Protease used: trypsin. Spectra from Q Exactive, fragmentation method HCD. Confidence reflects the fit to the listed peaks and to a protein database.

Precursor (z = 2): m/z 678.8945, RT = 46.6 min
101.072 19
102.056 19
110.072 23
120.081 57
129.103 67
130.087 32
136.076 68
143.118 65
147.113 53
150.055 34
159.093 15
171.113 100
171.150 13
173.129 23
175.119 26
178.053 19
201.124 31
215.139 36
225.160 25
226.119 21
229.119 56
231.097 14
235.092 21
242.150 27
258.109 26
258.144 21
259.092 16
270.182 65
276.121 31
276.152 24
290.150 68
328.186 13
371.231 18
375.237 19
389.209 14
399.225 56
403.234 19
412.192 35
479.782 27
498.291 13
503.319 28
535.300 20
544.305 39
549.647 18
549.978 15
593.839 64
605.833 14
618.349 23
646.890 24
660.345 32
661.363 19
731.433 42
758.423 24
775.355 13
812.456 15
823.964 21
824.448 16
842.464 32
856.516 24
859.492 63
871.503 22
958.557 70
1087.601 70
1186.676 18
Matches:
  GLVEVQLDKVEK, 0.99
Modifications: none; Error: +6.2 ppm; Explained intensity: 58%; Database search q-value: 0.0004; Residues whose order the peaks leave open: G1-L2, K9-V10
Ions assigned: y1 = 147.113 | y2 = 276.152 | y4 = 503.319 | y5 = 618.349 | y6 = 731.433 | y7 = 859.492 | y8 = 958.557 | y8 2+ = 479.782 | y9 = 1087.601 | y9 2+ = 544.305 | y10 = 1186.676 | y10 2+ = 593.839 | b2 = 171.113 | b3 = 270.182 | b4 = 399.225 | b5 = 498.291 | b11 2+ = 605.833 | y1-H2O = 129.103 | y1-NH3 = 130.087 | y2-H2O = 258.144 | y7-NH3 = 842.464 | y9-H2O 2+ = 535.300 | a2 = 143.118 | a4 = 371.231 | internal-VE-CO = 201.124 | internal-VE = 229.119 | internal-QL = 242.150 | internal-VEV = 328.186 | Q immonium = 101.072 | E immonium = 102.056